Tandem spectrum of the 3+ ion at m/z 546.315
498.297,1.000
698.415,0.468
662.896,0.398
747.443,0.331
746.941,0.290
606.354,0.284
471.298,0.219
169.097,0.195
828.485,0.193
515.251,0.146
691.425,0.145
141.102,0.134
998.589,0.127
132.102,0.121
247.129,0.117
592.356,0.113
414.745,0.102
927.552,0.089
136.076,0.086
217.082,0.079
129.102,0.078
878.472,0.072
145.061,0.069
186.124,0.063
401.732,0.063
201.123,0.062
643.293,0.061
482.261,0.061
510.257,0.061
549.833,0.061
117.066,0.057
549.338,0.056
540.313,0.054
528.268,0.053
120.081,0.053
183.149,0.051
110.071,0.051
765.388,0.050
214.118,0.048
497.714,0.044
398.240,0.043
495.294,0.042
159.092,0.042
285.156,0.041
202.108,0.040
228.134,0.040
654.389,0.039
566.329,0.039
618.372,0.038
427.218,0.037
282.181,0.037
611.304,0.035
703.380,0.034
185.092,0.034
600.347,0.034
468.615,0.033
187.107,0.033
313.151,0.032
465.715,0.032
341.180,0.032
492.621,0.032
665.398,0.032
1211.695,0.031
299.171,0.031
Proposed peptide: GSPAINVAVHVFRKAA - 99%
Chemical formula: C74H121N23O19
Calculated monoisotopic mass: 1635.9209 Da
Intensity explained: 70%
Source protein: Transthyretin (TTR, P02766)
Residues: 42-57
Taxon: Homo sapiens
Marked peaks: 110.071 [H immonium]; 117.066 [a2+]; 120.081 [F immonium]; 141.102 [int(PA-CO)]; 145.061 [b2+]; 169.097 [int(PA)]; 185.092 [int(SP)]; 214.118 [a3+]; 228.134 [int(IN)]; 282.181 [int(PAI)]; 285.156 [a4+]; 299.171 [int(AIN)]; 313.151 [b4+]; 398.240 [int(AINV)]; 414.745 [y7++]; 495.294 [int(PAINV)]; 498.297 [y14+++]; 540.313 [precursor-H2O+++]; 549.338 [y10++]; 566.329 [int(PAINVA)]; 592.356 [y5+]; 606.354 [y11++]; 654.389 [y12-NH3++]; 662.896 [y12++]; 691.425 [y6+]; 698.415 [y13++]; 746.941 [y14++]; 747.443 [y14++ iso1]; 828.485 [y7+]; 927.552 [y8+]; 998.589 [y9+]; 1211.695 [y11+]

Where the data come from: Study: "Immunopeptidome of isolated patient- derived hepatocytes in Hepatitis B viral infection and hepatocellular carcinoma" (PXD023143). Sample organism: Homo sapiens. Recorded for this sample: extract: HLA-I bound peptides (immunoprecipitation). These are peptides measured without any protease digest. For these measurements the instrument was Orbitrap Fusion Lumos and fragmentation was done by HCD.